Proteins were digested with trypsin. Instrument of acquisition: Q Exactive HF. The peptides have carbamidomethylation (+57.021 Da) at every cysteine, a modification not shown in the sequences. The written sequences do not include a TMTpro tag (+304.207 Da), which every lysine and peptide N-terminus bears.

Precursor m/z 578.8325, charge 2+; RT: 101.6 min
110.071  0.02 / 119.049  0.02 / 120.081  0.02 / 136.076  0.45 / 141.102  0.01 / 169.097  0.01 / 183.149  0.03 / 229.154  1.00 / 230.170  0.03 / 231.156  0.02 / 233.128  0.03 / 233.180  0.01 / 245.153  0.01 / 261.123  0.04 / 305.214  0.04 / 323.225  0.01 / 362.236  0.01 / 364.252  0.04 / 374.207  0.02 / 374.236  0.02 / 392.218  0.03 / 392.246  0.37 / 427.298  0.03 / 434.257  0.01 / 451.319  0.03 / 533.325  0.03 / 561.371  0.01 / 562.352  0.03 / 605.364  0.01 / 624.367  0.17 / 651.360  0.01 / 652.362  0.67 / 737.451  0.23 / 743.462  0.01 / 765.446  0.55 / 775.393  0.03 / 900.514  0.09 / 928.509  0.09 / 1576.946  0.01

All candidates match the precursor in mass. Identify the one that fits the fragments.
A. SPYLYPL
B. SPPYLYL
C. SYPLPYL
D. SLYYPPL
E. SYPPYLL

A

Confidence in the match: good, 85%
Peak labels: {"229.15": "y2", "392.22": "y3", "392.25": "b1", "652.36": "b3", "765.45": "b4", "928.51": "b5", "374.21": "y3-H2O", "364.25": "a1", "624.37": "a3", "737.45": "a4", "900.51": "a5", "233.13": "internal PY-CO", "261.12": "internal PY", "136.08": "imm(Y)", "305.21": "tag ion"}